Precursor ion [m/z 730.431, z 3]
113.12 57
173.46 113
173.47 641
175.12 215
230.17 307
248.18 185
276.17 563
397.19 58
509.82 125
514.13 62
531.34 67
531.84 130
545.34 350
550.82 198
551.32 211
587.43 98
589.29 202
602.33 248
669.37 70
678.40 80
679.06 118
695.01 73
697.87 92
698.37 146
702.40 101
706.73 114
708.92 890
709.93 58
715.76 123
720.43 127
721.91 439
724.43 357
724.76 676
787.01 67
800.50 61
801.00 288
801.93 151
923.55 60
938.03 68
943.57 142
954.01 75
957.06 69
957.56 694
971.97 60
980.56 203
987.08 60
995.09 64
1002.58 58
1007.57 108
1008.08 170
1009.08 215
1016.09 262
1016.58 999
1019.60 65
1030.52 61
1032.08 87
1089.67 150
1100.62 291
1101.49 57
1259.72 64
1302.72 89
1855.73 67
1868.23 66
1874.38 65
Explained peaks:
  175.12 y1+
  230.17 intact tag
  276.17 y2+
  509.82 b6++
  545.34 b7++
  550.82 y8++
  551.32 y8++ iso1
  587.43 b1+
  589.29 y5+
  724.43 p-H2O+++
  724.76 p-NH3+++
  801.00 b10++
  801.93 y14++
  957.56 b13++
  1008.08 b14++
  1089.67 b7+
  1100.62 y8+
Match: [TMT6plex]-K[TMT6plex]LGSSSAPGK[TMT6plex]PSETR
How sure: probable
Elemental formula: C86[13C]12H168N23[15N]3O29
Theoretical neutral mass: 2188.2784 Da
Share of listed intensity explained: 41%
Cleavages seen: 6 of 14
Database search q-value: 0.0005
Protein's organism: Chaetomium thermophilum
Measured neutral mass: 2188.271 Da
Order taken from the database: L2-S6, P8-K10, P11-E13

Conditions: The specimen is from Thermochaetoides thermophila. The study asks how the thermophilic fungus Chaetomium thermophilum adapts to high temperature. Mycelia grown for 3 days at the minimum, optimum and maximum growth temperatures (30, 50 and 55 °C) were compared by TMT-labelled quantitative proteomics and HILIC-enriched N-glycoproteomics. Experimental condition: strain: CGMCC 3.17990; material: mycelium; medium: CCM medium; time: 3 days growth; temperature: 30, 50 and 55 °C mixed in one TMT set; fraction: 7. Digested with trypsin. Measured on Q Exactive Plus (HCD).